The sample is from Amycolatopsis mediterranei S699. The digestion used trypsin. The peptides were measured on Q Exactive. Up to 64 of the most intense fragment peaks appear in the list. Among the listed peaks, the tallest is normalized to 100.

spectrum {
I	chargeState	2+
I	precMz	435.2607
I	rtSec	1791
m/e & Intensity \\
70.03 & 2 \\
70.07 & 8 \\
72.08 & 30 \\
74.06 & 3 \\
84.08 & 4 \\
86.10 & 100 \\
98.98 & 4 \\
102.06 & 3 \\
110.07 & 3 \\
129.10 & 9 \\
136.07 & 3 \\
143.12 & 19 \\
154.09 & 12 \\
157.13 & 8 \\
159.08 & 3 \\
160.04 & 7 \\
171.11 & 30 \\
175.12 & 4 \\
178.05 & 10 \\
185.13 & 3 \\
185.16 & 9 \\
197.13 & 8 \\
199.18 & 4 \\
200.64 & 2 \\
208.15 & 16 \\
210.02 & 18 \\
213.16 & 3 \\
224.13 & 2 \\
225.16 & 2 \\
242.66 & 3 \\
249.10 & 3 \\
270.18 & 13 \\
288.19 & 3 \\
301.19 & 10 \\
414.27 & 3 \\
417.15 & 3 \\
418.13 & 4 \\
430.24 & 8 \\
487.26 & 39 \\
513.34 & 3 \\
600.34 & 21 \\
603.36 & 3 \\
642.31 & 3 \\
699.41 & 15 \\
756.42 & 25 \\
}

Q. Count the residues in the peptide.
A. Number of residues: 9.

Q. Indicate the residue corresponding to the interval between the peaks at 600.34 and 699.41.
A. The difference is 99.07, which corresponds to valine (V), residue mass 99.07.

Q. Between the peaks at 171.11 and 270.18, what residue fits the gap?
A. Here the gap is 99.07, a match for valine (V) with its residue mass of 99.07.

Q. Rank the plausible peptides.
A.
#1 AVVLGPTGR | 0.90

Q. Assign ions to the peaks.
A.
L/I immonium	86.10
y5	487.26
V immonium	72.08
b2	171.11
y6	600.34
a2	143.12
y7	699.41
b3	270.18
internal-VL-CO	185.16
y4	430.24
P immonium	70.07
y1	175.12
internal-VL	213.16
internal-TG	159.08
T immonium	74.06

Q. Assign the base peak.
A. m/z 86.10 corresponds to L/I immonium, i.e. the immonium ion of leucine or isoleucine.